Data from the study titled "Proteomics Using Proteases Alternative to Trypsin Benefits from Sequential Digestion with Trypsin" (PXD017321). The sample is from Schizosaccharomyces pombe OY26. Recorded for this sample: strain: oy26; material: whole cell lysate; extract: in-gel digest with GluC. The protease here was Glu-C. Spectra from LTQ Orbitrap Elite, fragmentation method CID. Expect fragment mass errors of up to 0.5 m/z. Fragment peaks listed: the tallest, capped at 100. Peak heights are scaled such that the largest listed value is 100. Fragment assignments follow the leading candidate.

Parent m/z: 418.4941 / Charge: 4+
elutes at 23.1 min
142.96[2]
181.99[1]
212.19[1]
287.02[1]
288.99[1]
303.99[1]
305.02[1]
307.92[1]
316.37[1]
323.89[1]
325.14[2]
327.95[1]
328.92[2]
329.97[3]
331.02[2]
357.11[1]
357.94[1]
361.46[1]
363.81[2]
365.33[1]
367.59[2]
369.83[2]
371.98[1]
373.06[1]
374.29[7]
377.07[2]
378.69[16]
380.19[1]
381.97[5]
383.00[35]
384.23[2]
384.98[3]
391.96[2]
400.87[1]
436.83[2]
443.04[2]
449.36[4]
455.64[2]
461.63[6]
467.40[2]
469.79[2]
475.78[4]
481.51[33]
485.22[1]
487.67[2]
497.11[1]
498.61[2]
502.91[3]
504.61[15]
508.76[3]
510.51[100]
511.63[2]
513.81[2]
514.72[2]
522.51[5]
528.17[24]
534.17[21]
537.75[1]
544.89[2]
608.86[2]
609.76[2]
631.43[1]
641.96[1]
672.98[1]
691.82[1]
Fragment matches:
142.96  b2
481.51  y12+++
510.51  y13+++
528.17  y14-H2O+++
534.17  y14+++
608.86  y10++
First choice: AASPKKNNTKKQKVE (confidence 99%)
Modified residues: none | Molecular formula: C71H127N23O23 | Calculated monoisotopic mass: 1669.9475 Da | Mass error: -0.1 ppm | Explained intensity: 50% | Backbone bonds with an ion: 4 of 14 | Protein match: FK506-binding protein 39 kDa (fkbp39, O74191) | Residues: 197-211 | Neutral mass: 1669.947 Da